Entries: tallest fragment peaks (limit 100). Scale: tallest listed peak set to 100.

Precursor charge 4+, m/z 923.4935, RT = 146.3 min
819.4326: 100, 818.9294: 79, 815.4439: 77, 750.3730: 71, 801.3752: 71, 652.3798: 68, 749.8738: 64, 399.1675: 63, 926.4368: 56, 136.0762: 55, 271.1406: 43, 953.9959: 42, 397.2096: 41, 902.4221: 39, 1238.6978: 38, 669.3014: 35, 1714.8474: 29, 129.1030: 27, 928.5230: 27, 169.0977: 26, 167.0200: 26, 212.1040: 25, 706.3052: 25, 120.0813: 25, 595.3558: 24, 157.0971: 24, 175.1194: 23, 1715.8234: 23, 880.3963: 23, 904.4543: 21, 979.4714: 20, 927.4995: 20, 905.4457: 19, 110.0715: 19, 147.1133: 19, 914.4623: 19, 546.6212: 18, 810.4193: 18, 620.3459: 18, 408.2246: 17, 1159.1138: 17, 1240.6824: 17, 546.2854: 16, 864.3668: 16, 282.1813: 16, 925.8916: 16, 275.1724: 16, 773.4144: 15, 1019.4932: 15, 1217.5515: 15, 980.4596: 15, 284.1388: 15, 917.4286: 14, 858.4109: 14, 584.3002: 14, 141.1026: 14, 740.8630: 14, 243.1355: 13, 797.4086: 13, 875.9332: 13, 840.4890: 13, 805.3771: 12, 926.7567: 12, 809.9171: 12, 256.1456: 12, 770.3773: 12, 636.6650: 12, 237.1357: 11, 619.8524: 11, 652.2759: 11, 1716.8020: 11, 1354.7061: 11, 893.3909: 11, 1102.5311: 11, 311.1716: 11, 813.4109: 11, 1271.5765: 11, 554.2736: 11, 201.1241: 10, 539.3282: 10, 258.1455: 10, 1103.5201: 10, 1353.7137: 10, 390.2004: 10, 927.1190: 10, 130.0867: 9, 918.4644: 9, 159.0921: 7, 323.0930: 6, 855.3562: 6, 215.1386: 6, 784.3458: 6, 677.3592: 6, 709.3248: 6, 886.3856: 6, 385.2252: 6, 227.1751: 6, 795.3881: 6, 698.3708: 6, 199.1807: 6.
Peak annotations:
imm(H) 110.0715
y1-H2O 129.1030
y1-NH3 130.0867
imm(Y) 136.0762
y1 147.1133
imm(W) 159.0921
int(VGN) 271.1406
int(PNV) 311.1716
y3 385.2252
int(PWD) 399.1675
y7^2+ 408.2246
y14^3+ 546.2854
y14^3+ isotope 546.6212
y15^3+ 584.3002
y5 595.3558
y11^2+ 619.8524
y6 652.3798
y12^2+ 677.3592
y14-H2O^2+ 809.9171
y14-NH3^2+ 810.4193
y7 815.4439
y14^2+ 818.9294
y14^2+ isotope 819.4326
y15^2+ 875.9332
y16^2+ 904.4543
y8 928.5230
y17^2+ 953.9959
y11 1238.6978
y12 1353.7137
y12 isotope 1354.7061
Leading candidate: DEVVNRLKKAYAQIRVGNPWDPNVLYGPLHTK
ID confidence: 90%
Lower-ranked matches: nothing close
Mods: none | Calculated monoisotopic mass: 3689.9794 Da | Backbone bonds with an ion: 12 of 31 | Measured neutral mass: 3689.945 Da

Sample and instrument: Source species: Homo sapiens. Experimental condition: method: Q Exactive, LC-MS/MS. Fragmented by HCD.